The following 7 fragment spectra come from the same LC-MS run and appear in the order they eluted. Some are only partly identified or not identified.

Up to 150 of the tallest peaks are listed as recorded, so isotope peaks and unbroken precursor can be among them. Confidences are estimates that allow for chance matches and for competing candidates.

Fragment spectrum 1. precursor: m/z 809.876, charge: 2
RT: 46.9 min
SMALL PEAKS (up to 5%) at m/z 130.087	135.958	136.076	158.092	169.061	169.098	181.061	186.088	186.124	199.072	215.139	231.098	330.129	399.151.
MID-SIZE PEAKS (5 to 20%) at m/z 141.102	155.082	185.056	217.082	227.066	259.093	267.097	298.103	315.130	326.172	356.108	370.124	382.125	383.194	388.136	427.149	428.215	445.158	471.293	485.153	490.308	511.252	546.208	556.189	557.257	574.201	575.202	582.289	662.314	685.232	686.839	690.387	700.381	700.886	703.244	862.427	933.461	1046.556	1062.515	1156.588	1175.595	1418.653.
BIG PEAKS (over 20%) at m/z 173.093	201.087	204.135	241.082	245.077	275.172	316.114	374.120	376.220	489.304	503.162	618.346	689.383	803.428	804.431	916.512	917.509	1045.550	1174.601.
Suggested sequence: unassigned
Observed mass: 1617.737 Da

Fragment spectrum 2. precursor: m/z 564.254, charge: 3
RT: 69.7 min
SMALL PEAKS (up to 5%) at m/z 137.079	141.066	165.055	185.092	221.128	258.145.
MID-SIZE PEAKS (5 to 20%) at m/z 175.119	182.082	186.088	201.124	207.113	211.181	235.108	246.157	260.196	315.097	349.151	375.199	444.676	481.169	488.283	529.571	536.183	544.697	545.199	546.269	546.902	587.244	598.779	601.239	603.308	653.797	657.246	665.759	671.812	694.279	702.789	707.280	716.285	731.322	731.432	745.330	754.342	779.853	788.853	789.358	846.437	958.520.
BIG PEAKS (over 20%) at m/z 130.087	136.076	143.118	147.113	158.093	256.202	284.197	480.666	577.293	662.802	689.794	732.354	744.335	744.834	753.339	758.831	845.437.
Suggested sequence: NAYEESLDQLETLK and a calcium ion in place of two protons (+37.947 Da), position not fixed by the fragments (0.90)
Observed mass: 1689.740 Da
Annotated peaks:
- 130.09: y1-NH3
- 136.08: imm. Y
- 137.08: imm. Y isotope
- 147.11: y1
- 158.09: a2
- 186.09: b2
- 260.20: y2
- 349.15: b3
- 598.78: y10-NH3^2
- 662.80: y11-H2O^2
- 671.81: y11^2
- 694.28: b6
- 731.43: y6
- 744.34: y12-H2O^2
- 744.83: y12-H2O^2 isotope
- 745.33: y12-H2O^2 2nd isotope
- 753.34: y12^2
- 779.85: y13-H2O^2
- 788.85: y13^2
- 789.36: y13^2 isotope

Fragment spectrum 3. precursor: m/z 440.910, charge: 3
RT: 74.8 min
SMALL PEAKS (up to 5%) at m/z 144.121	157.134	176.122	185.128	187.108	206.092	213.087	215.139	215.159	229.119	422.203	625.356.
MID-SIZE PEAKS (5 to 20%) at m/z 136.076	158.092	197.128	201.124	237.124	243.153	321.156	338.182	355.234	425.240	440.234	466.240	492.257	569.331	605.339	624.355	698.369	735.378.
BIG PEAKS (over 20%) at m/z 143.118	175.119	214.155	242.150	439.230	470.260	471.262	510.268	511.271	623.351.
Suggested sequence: (cam)-LALDVEIATYR (0.75); else none of these (0.25)
Observed mass: 1319.708 Da
Annotated peaks:
- 136.08: imm. Y
- 143.12: a1
- 144.12: a1 isotope
- 157.13: AL-CO internal
- 158.09: y1-NH3
- 175.12: y1
- 176.12: y1 isotope
- 185.13: AL internal
- 201.12: LD-CO internal
- 214.16: a2
- 215.16: a2 isotope
- 229.12: LD internal
- 242.15: b2
- 243.15: b2 isotope
- 321.16: y2-NH3
- 338.18: y2
- 355.23: b3
- 422.20: y3-NH3
- 439.23: y3
- 440.23: y3 isotope
- 470.26: b4
- 471.26: b4 isotope
- 492.26: y4-H2O
- 510.27: y4
- 511.27: y4 isotope
- 569.33: b5
- 605.34: y5-H2O
- 623.35: y5
- 624.36: y5 isotope
- 625.36: y5 2nd isotope
- 698.37: b6

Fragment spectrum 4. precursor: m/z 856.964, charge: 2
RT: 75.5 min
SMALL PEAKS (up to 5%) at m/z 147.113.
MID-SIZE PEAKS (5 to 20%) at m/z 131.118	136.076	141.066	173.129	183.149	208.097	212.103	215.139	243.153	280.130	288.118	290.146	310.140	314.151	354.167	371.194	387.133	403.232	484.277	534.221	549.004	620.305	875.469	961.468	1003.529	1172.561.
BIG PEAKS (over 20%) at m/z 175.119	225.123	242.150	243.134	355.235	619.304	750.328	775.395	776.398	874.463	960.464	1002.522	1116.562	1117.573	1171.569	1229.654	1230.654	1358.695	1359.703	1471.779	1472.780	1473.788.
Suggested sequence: IQLELNQVK(fo)SEIDR (0.90)
Observed mass: 1711.913 Da
Annotated peaks:
- 175.12: y1
- 215.14: LE-CO internal
- 225.12: b2-NH3
- 242.15: b2
- 243.13: LE internal
- 243.15: b2 isotope
- 290.15: y2
- 355.24: b3
- 371.19: QLE internal
- 403.23: y3
- 484.28: b4
- 619.30: y5
- 620.31: y5 isotope
- 775.40: y6
- 776.40: y6 isotope
- 874.46: y7
- 875.47: y7 isotope
- 1002.52: y8
- 1003.53: y8 isotope
- 1116.56: y9
- 1117.57: y9 isotope
- 1229.65: y10
- 1230.65: y10 isotope
- 1358.70: y11
- 1359.70: y11 isotope
- 1471.78: y12
- 1472.78: y12 isotope
- 1473.79: y12 2nd isotope

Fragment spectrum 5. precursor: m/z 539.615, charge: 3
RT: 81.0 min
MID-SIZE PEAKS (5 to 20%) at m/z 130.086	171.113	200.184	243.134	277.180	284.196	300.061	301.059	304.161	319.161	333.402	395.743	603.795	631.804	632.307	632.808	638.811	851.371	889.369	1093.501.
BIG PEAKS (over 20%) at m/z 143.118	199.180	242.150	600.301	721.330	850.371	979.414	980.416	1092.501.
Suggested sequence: AGLLGLLEEMRDD(cam)K (0.60); else AGLLGLLEEMRD(cam)DK (0.10); else none of these (0.30)
Observed mass: 1615.823 Da
Annotated peaks (first sequence):
- 130.09: y1-NH3
- 143.12: GL-CO internal
- 171.11: GL internal
- 242.15: b3
- 243.13: LE internal
- 284.20: GLL internal
- 319.16: y2
- 631.80: y10^2
- 632.31: y10^2 isotope
- 632.81: y10^2 2nd isotope
- 721.33: y5
- 850.37: y6
- 851.37: y6 isotope
- 979.41: y7
- 980.42: y7 isotope
- 1092.50: y8
- 1093.50: y8 isotope

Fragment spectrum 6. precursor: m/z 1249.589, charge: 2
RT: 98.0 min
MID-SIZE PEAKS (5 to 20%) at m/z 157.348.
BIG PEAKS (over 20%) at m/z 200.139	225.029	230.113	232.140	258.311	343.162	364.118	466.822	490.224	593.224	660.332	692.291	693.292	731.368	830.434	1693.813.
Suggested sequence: (cam)-TASEM(ox)VLADDNFSTIVAAVEEGR (0.40); else none of these (0.60)
Observed mass: 2497.163 Da
Annotated peaks:
- 230.11: b2
- 232.14: y2
- 364.12: SEM(ox) internal
- 490.22: y4
- 593.22: b5
- 660.33: y6
- 692.29: b6
- 693.29: b6 isotope
- 731.37: y7
- 830.43: y8
- 1693.81: y16

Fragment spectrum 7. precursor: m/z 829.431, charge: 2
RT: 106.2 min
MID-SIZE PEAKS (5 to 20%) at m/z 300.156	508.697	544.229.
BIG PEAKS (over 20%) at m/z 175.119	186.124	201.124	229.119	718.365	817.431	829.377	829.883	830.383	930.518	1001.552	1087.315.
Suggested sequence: (fo)-SLADELALVDVLEDK (0.80); else S(fo)LADELALVDVLEDK (0.05); else none of these (0.15)
Observed mass: 1656.847 Da
Annotated peaks (first sequence):
- 201.12: a2
- 229.12: b2
- 300.16: b3
- 544.23: b5
- 718.37: y6
- 817.43: y7
- 930.52: y8
- 1001.55: y9

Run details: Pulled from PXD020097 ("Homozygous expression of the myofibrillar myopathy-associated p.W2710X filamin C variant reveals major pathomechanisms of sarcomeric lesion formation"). Source organism: Mus musculus. Experimental condition: material: soleus muscle fiber sarcoplasm, laser-microdissected; extract: tryptic digest. Enzyme: trypsin. Mass spectrometer used: Q Exactive.